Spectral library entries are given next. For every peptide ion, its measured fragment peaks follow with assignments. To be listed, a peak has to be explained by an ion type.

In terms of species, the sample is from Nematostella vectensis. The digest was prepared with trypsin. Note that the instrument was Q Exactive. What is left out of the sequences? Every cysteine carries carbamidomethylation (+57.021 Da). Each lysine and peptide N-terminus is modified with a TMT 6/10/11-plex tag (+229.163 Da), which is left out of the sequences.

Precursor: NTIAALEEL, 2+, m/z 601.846
```
102.055 <31> "immonium E"
132.102 <25> "y1"
157.133 <6> "int. IA-CO"
185.128 <4> "int. IA"
197.128 <20> "int. TI-H2O"
215.139 <5> "int. TI"
230.169 <9> "whole tag"
231.097 <4> "int. EE-CO"
241.081 <11> "int. EE-H2O"
243.133 <54> "y2-H2O"
259.091 <8> "int. EE"
261.144 <3> "y2"
344.211 <7> "b1"
372.175 <3> "y3-H2O"
417.265 <3> "a2"
445.259 <22> "b2"
530.349 <7> "a3"
558.343 <28> "b3"
629.380 <79> "b4"
672.425 <8> "a5"
700.416 <100> "b5"
785.504 <6> "a6"
813.500 <27> "b6"
942.541 <12> "b7"
```
Certainty: 99%

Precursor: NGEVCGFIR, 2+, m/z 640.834
```
112.087 <16> "immonium R-NH3"
120.081 <80> "immonium F"
133.042 <17> "immonium C(cam)"
158.092 <14> "y1-NH3"
175.118 <100> "y1"
230.169 <80> "whole tag"
271.175 <18> "y2-NH3"
288.202 <9> "y2"
316.217 <9> "a1"
344.212 <19> "b1"
365.127 <12> "int. CGF"
401.234 <7> "b2"
492.291 <9> "y4"
502.280 <9> "a3"
530.275 <44> "b3"
629.343 <25> "b4"
631.826 <11> "precursor-H2O++"
632.319 <37> "precursor-NH3++"
652.320 <8> "y5"
751.389 <25> "y6"
789.373 <15> "b5"
846.393 <64> "b6"
937.452 <26> "y8"
965.467 <33> "a7"
993.461 <50> "b7"
```
Certainty: 99%

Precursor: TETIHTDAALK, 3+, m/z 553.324
```
110.071 <100> "immonium H"
217.081 <3> "int. TD"
230.169 <18> "whole tag"
239.113 <4> "int. HT"
288.118 <3> "int. TDA"
354.139 <3> "int. HTD"
376.274 <25> "y1"
460.259 <10> "b2"
489.358 <18> "y2"
533.311 <4> "a3"
543.295 <5> "b3-H2O"
560.395 <15> "y3"
561.306 <32> "b3"
631.432 <18> "y4"
646.395 <11> "a4"
656.379 <6> "b4-H2O"
674.390 <37> "b4"
746.459 <14> "y5"
783.453 <4> "a5"
811.448 <12> "b5"
847.505 <14> "y6"
912.496 <5> "b6"
966.553 <8> "y7-H2O"
984.563 <4> "y7"
1009.511 <13> "b7-H2O"
1027.522 <19> "b7"
1098.559 <5> "b8"
1151.585 <3> "b9-H2O"
```
Certainty: 99%